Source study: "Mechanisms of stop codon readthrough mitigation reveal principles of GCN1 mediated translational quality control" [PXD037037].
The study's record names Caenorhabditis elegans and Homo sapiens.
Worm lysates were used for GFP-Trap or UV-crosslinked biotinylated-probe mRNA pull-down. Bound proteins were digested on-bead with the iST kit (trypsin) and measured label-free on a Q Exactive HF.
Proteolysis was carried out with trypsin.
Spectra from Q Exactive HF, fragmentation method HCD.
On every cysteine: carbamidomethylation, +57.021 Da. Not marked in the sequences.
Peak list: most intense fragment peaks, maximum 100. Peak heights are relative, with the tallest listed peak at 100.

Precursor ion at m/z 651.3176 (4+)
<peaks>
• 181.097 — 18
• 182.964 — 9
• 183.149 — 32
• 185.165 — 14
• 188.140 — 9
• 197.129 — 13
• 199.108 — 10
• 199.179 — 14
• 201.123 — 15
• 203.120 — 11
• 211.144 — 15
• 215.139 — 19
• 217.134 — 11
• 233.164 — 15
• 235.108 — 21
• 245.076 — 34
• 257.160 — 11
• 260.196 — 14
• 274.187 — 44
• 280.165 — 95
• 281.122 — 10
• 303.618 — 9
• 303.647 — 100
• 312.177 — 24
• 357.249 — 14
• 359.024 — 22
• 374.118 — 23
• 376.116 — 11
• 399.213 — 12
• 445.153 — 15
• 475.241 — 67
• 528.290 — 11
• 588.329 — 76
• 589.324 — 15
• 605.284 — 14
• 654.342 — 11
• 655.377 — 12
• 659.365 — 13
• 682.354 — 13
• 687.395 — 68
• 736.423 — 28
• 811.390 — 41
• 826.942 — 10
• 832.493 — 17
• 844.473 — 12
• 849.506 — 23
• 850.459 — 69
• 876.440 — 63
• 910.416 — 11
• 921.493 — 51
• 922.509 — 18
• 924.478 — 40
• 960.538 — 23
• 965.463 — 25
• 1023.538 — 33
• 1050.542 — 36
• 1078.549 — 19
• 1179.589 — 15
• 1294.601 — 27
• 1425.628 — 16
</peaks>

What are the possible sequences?
- GPPLREGEELVMDEEAYVLYHR | 99%

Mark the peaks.
y4 (588.329), y6 (850.459), y5 (687.395), y3 (475.241), y7 (921.493), y8 (1050.542), y10 (1294.601), b9 (965.463), y2 (312.177), internal DEE (374.118), b10 (1078.549), y11 (1425.628), y9 (1179.589), b11²⁺ (589.324), internal EGEE (445.153), internal PLREGE (682.354), internal MDE (376.116)

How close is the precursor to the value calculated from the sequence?
-4.6 ppm, based on a calculated m/z of 651.3206.

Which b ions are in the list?
b9, b10 and b11.

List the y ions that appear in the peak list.
y2, y3, y4, y5, y6, y7, y8, y9, y10 and y11.